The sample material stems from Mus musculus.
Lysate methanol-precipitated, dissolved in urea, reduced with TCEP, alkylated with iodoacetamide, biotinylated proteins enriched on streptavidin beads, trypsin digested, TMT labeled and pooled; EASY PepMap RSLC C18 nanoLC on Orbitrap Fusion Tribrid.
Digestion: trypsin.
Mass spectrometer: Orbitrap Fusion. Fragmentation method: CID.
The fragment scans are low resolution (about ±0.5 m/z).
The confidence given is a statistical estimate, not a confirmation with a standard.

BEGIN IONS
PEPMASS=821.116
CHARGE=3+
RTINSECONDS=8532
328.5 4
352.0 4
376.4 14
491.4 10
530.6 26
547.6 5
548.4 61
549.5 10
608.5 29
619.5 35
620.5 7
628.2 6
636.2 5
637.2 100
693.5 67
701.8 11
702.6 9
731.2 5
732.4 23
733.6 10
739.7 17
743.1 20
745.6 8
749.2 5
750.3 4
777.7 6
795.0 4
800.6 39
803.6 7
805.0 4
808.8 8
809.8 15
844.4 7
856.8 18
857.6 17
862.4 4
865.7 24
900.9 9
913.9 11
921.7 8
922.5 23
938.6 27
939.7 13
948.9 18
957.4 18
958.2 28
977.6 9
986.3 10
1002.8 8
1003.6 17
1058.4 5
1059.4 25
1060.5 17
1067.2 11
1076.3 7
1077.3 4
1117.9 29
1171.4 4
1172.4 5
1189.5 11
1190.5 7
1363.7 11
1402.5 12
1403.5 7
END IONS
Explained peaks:
376.4 → y1 +K[+229.1629]
491.4 → y2 +D
548.4 → y3 +G
619.5 → y4 +A
732.4 → y5 +L
530.6 → y8 2+ +PMV
608.5 → y9 2+ +R
637.2 → y10 2+ +G
693.5 → y11 2+ +L
743.1 → y12 2+ +V
800.6 → y13 2+ +D
938.6 → y15 2+ +YL
1067.2 → y17 2+ +QE
1117.9 → y18 2+ +T
745.6 → y18 3+
749.2 → b6
862.4 → b7 +L
977.6 → b8 +D
1189.5 → b10 +VL
701.8 → b12 2+ +GR
865.7 → b15 2+ +PMV
986.3 → b18 2+ +LAG
844.4 → b7-H2O
549.5 → y3 isotope
620.5 → y4 isotope
733.6 → y5 isotope
1190.5 → b10 isotope
Best match: INTQEYLDVLGRPMVLAGDK[+229.1629] (99%)
PTMs: a TMT 6/10/11-plex tag on K20 | Explained intensity: 61% | Protein: Voltage-dependent calcium channel subunit alpha-2/delta-1 (Cacna2d1, O08532) | Residues: 421-440 | Taxon: Mus musculus | Residues whose order the peaks leave open: I1-N2, Q4-E5, P13-V15